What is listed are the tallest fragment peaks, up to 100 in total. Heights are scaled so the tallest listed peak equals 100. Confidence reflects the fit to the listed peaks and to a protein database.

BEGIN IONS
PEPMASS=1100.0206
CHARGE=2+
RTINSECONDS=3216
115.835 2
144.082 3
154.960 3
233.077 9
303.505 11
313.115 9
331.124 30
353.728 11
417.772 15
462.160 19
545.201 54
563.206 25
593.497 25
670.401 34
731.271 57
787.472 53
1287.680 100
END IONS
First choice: (fo)-STNMTWYSGQEVVNLKGEK
Conf.: 0.40
Peak assignments:
- b3-18, 313.115
- b3, 331.124
- b4, 462.160
- b5-18, 545.201
- b5, 563.206
- b6-18, 731.271
- y7, 787.472
- y12, 1287.680

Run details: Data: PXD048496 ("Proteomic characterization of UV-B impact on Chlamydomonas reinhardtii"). In terms of species, the sample is from Chlamydomonas reinhardtii. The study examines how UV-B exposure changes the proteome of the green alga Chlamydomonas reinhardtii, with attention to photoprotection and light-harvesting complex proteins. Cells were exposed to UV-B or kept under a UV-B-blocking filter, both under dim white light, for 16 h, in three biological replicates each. Digestion was done with trypsin. Spectrometer: Q Exactive HF.